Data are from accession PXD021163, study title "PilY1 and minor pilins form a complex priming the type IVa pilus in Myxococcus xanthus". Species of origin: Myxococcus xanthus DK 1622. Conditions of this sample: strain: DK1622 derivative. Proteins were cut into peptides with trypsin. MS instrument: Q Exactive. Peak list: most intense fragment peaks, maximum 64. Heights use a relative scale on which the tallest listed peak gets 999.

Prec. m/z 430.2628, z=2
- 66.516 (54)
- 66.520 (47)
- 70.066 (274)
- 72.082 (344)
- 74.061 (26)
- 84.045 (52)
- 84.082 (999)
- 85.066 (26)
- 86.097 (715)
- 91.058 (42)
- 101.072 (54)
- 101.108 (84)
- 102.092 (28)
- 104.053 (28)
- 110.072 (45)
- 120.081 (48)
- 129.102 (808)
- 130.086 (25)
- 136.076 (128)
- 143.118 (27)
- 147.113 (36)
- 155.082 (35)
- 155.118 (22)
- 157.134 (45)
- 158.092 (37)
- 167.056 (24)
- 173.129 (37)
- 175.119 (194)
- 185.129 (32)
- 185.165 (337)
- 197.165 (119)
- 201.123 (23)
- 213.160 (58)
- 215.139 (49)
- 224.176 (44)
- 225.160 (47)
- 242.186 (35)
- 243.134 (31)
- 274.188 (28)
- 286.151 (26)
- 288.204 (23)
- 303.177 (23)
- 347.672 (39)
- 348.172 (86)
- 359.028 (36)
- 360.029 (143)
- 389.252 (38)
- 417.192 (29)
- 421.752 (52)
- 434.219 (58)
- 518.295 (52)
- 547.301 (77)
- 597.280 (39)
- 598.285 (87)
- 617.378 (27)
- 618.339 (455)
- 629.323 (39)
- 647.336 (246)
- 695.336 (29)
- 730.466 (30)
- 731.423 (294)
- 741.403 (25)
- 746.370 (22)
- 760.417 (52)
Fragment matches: y1 +R 175.119; y2 +Q 303.177; y3 +M 434.219; y4 +L 547.301; y5 +A 618.339; y6 +L 731.423; b2 +KL 242.186; y1-NH3 158.092; y2-NH3 286.151; y3-NH3 417.192; b2-H2O 224.176; b2-NH3 225.160; a1 101.108; parent-NH3++ 421.752; imm. Q-NH3 84.045; imm. K-NH3 84.082; imm. L/I 86.097; imm. Q 101.072; imm. M 104.053
Likeliest peptide: KLALMQR
P(correct): 99%
Elemental formula: C37H70N12O9S | Theoretical neutral mass: 858.5109 Da | Explained intensity: 46% | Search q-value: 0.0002 | Taxon: Myxococcus xanthus | Precursor neutral mass: 858.511 Da